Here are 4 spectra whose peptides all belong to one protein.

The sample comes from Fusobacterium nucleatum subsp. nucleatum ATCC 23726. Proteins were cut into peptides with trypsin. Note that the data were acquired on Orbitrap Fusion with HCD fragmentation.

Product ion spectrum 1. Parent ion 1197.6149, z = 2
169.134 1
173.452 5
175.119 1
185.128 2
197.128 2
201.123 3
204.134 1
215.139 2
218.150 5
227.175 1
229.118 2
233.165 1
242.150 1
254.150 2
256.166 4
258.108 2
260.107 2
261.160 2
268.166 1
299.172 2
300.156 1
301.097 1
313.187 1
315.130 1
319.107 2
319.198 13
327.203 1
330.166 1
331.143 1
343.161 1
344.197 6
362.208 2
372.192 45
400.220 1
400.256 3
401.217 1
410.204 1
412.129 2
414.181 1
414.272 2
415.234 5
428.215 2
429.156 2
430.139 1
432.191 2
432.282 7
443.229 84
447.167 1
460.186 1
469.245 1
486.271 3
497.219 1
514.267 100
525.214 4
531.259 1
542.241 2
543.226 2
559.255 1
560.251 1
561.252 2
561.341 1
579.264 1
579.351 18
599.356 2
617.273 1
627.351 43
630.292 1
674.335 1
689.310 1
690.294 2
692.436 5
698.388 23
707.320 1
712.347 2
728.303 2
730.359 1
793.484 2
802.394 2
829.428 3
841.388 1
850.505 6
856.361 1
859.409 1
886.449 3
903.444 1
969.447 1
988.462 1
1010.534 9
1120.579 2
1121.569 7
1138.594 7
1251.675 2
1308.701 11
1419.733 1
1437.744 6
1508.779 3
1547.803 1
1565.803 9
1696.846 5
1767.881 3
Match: (-17.03)-QFLAALAMGAEGIQC(+57.02)GTIFLTAK
Certainty: 99%
Close rivals: none found
Identified fragments: 185.128 internal LA, 197.128 internal TI-H2O, 201.123 y2-NH3, 215.139 internal TI, 218.150 y2, 233.165 internal FL-CO, 242.150 internal IQ, 256.166 internal LAA, 258.108 internal GAE, 260.107 internal AMG, 261.160 internal FL, 299.172 internal GIQ, 300.156 internal EGI, 301.097 internal C(+57.02)GT-H2O, 315.130 internal GAEG, 319.107 internal C(+57.02)GT, 319.198 y3, 327.203 internal AALA, 331.143 internal AMGA, 344.197 a3, 362.208 internal TIF, 372.192 b3, 414.272 y4-H2O, 415.234 a4, 428.215 internal EGIQ, 432.191 internal C(+57.02)GTI, 432.282 y4, 443.229 b4, 447.167 internal QC(+57.02)GT, 486.271 a5, 514.267 b5, 561.341 y5-H2O, 579.351 y5, 599.356 a6, 627.351 b6, 692.436 y6, 698.388 b7, 793.484 y7, 829.428 b8, 850.505 y8, 886.449 b9, 1010.534 y9, 1120.579 y10-H2O, 1121.569 y10-NH3, 1138.594 y10, 1251.675 y11, 1308.701 y12, 1419.733 y13-H2O, 1437.744 y13, 1508.779 y14, 1547.803 y15-H2O, 1565.803 y15, 1696.846 y16, 1767.881 y17

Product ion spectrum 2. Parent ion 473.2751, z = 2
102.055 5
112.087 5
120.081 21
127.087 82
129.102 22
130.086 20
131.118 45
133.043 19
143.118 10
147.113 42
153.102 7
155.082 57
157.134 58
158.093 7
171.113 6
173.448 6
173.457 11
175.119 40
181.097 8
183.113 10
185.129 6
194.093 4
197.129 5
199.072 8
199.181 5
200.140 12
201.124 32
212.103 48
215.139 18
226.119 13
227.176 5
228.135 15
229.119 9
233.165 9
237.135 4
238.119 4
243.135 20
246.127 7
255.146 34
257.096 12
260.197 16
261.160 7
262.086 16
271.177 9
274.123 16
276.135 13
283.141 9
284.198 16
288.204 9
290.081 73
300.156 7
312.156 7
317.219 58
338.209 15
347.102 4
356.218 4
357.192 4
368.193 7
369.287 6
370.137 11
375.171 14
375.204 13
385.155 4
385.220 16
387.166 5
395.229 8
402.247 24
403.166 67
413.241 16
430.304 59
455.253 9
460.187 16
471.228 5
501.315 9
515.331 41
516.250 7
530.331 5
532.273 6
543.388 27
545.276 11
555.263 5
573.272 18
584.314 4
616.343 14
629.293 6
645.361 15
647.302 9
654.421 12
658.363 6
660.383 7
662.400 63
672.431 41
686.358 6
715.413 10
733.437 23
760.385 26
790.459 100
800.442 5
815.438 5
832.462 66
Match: IC(+57.02)EILGIK
Certainty: 99%
Close rivals: none found
Identified fragments: 102.055 imm E, 129.102 y1-H2O, 130.086 y1-NH3, 133.043 imm C(cam), 147.113 y1, 246.127 a2, 260.197 y2, 274.123 b2, 284.198 internal ILG, 317.219 y3, 338.209 internal EIL-H2O, 356.218 internal EIL, 375.171 a3, 385.155 b3-H2O, 403.166 b3, 413.241 internal EILG, 430.304 y4, 516.250 b4, 543.388 y5, 654.421 y6-H2O, 658.363 a6, 672.431 y6, 686.358 b6, 815.438 y7-NH3, 832.462 y7
Looks chimeric with: GPGAFINIR [z=2] - 155.082 b2, 175.119 y1, 212.103 b3, 283.141 b4, 288.204 y2, 402.247 y3, 515.331 y4, 662.400 y5, 733.437 y6, 790.459 y7

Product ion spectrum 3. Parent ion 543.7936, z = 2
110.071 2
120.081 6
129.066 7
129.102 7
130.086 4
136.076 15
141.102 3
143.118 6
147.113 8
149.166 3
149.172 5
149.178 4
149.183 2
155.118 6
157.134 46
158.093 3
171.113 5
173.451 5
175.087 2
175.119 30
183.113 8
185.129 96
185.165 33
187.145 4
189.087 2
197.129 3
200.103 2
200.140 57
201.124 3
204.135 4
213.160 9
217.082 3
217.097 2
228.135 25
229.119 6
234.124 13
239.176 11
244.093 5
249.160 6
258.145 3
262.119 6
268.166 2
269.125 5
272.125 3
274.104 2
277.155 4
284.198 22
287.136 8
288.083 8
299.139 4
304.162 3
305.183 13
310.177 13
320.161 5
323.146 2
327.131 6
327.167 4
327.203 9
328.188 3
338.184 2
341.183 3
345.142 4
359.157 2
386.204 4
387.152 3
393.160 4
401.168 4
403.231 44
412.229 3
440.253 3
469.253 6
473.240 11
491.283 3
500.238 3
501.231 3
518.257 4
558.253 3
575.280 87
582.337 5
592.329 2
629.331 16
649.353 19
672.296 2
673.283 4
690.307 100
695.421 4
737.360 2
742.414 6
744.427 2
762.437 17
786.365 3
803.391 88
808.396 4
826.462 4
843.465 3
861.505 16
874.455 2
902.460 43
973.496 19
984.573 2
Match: LAVIDGDVER
Certainty: 99%
Close rivals: none found
Identified fragments: 143.118 internal AV-CO, 157.134 a2, 158.093 y1-NH3, 171.113 internal AV, 175.119 y1, 185.129 b2, 185.165 internal VI-CO, 201.124 internal ID-CO, 213.160 internal VI, 229.119 internal ID, 272.125 internal GDV, 284.198 b3, 287.136 y2-NH3, 288.083 internal DGD, 304.162 y2, 328.188 internal VID, 386.204 y3-NH3, 387.152 internal DGDV, 401.168 internal IDGD, 403.231 y3, 501.231 y4-NH3, 518.257 y4, 558.253 y5-NH3, 575.280 y5, 672.296 y6-H2O, 673.283 y6-NH3, 690.307 y6, 786.365 y7-NH3, 803.391 y7, 902.460 y8, 973.496 y9

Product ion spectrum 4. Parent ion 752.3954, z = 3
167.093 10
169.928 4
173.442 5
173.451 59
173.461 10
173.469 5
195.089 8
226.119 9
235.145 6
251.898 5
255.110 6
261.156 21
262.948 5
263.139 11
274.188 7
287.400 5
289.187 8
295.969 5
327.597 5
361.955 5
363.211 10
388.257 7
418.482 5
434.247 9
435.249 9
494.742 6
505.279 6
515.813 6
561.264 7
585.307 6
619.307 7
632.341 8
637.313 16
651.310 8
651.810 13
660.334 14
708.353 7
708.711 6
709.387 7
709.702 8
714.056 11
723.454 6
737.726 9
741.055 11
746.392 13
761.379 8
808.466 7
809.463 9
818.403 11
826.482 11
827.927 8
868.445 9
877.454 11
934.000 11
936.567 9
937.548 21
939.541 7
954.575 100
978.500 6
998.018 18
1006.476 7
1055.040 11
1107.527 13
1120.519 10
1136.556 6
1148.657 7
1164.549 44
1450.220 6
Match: DRSTTVTGTSTGHPVRVIENK
Certainty: 99%
Close rivals: none found
Identified fragments: 167.093 internal GH-CO, 195.089 internal GH, 255.110 b2-NH3, 261.156 y2, 494.742 b10-H2O^2+, 561.264 b5, 632.341 a6, 651.310 b13^2+, 660.334 b6, 714.056 y20^3+, 746.392 p-H2O^3+, 761.379 b7, 818.403 b8, 868.445 b17-NH3^2+, 936.567 y8-H2O, 937.548 y8-NH3, 954.575 y8, 998.018 b19^2+, 1006.476 b10, 1055.040 b20^2+, 1107.527 b11, 1136.556 a12, 1148.657 y10, 1164.549 b12

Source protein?
Putative enoyl-[acyl-carrier-protein] reductase II (fabI, D5RC53).

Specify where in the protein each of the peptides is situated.
ICEILGIK (6-13), QFLAALAMGAEGIQCGTIFLTAK (177-199), DRSTTVTGTSTGHPVRVIENK (216-236), LAVIDGDVER (264-273).

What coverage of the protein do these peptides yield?
62 of the 318 residues, or 19%.